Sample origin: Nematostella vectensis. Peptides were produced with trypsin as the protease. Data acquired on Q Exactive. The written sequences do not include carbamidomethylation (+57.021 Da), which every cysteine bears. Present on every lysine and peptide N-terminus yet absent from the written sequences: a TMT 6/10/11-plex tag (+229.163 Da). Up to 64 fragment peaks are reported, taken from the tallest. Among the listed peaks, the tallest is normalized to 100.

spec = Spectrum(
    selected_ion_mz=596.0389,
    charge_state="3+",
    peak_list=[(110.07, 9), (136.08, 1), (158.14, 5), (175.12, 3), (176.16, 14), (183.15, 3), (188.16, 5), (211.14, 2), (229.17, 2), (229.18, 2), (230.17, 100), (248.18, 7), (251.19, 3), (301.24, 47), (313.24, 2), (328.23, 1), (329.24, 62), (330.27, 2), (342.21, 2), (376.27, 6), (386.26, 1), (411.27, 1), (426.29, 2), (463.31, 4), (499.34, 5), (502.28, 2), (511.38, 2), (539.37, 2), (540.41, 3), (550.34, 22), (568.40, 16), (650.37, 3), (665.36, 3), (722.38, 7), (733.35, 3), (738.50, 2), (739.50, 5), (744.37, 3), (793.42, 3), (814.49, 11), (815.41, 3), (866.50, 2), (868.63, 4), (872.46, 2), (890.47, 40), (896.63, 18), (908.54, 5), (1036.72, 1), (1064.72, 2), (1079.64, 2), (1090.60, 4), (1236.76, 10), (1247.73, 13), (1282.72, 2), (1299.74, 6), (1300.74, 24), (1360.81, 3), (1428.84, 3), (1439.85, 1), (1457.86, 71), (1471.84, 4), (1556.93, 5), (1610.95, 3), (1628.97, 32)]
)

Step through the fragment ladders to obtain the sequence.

Neutral precursor mass: 1785.095 Da, from m/z 596.0389 at charge 3+.

y ions in order from the C-terminus, measured from water plus a proton (19.018):
y1 376.27: +357.25 = K(+229.16)
y2 463.31: +87.04 = S
y3 550.34: +87.03 = S
y4 665.36: +115.02 = D
y5 722.38: +57.02 = G
y6 793.42: +71.04 = A
y7 890.47: +97.05 = P
y8 1247.73: +357.26 = K(+229.16)
y9 1360.81: +113.08 = L/I
y10 1457.86: +97.05 = P
Delta (MH+ - last y): 328.24 = V with the terminal +229.16

With a proton (1.007) as the starting point, the b ladder from the N-terminus reads:
b1 329.24: +328.23 = V with the terminal +229.16
b2 426.29: +97.05 = P
b3 539.37: +113.08 = L/I
b4 896.63: +357.26 = K(+229.16)
b6 1064.72: +168.09 = maybe A + P; order not shown
b8 1236.76: +172.04 = maybe D + G; order not shown
What is left from the last b ion to MH+ less water: 531.33 = a gap, left open

The peptide matched here is VPIKPAGDSSK; its mass is calculated as 1785.097 Da. These steps cannot tell L from I.

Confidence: near certain, 99%
Fragment assignments: y1 (376.27), y2 (463.31), y3 (550.34), y4 (665.36), y5 (722.38), y6 (793.42), y7 (890.47), y8 (1247.73), y9 (1360.81), y10 (1457.86), b1 (329.24), b2 (426.29), b3 (539.37), b4 (896.63), b6 (1064.72), b8 (1236.76), y7-H2O (872.46), y10-H2O (1439.85), a1 (301.24), a3 (511.38), a4 (868.63), a6 (1036.72), int PI-CO (183.15), int PI (211.14), int PIK (568.40), tag ion (230.17)